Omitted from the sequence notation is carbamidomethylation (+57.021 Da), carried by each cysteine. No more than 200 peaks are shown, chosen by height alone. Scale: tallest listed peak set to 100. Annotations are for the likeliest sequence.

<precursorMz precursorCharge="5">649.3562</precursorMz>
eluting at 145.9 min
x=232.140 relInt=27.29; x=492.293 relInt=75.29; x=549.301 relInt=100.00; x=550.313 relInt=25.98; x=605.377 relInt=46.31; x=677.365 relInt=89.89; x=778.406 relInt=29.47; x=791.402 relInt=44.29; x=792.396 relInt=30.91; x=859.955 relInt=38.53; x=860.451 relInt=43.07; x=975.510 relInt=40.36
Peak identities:
549.301 → y5
677.365 → y7
492.293 → b5
605.377 → b6
791.402 → y8
975.510 → y10
Leading candidate: HALGLLTDDGLEVLVHVGLDTVALNGAPFSAK (confidence 60%)
Measured neutral mass: 3241.745 Da

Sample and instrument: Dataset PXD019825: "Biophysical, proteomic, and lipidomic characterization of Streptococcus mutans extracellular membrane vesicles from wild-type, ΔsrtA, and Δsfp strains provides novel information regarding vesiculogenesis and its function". The sample was prepared from Streptococcus mutans serotype C. The sample: material: cytoplasmic membrane; medium: Terleckyj defined medium; genotype: srtA deletion. Digestion of the proteins employed trypsin. The instrument was Q Exactive HF.